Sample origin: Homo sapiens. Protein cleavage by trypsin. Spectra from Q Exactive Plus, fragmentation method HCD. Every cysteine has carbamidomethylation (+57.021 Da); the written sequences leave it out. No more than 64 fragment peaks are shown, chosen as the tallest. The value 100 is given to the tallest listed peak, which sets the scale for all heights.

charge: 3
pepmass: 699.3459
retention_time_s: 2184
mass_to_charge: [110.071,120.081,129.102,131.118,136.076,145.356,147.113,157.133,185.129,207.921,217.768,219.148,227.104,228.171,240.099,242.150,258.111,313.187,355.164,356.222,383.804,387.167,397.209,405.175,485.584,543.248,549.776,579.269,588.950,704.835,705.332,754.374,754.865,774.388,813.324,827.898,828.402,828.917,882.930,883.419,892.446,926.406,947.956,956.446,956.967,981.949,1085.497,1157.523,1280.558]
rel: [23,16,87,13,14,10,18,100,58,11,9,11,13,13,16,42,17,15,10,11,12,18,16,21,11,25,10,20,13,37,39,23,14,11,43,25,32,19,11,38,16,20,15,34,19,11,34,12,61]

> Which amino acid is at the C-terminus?
Lysine, written K.

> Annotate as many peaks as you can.
147.113 -> y1+, 397.209 -> y3+, 813.324 -> y7+, 926.406 -> y8+, 1280.558 -> y11+, 704.835 -> y12++, 754.374 -> y13++, 827.898 -> y14++, 956.446 -> y16++, 185.129 -> b2+, 129.102 -> y1-H2O+, 882.930 -> y15-H2O++, 883.419 -> y15-NH3++, 947.956 -> y16-NH3++, 157.133 -> a2+, 227.104 -> internal PE, 228.171 -> internal VK, 242.150 -> internal QL, 387.167 -> internal EQF-H2O, 405.175 -> internal EQF, 120.081 -> Imm-F, 136.076 -> Imm-Y, 705.332 -> y12++ 13C, 828.402 -> y14++ 13C

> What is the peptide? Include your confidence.
ALEQFVKPEQLDGEN[+0.9840]SYK - fairly confident

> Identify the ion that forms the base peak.
At m/z 157.133: a2+, corresponding to the first 2 residues (AL), charge 1+, minus CO.

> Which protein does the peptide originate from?
Ubiquitin carboxyl-terminal hydrolase 42 (USP42, Q9H9J4), residues 273 to 290.

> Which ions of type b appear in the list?
b2.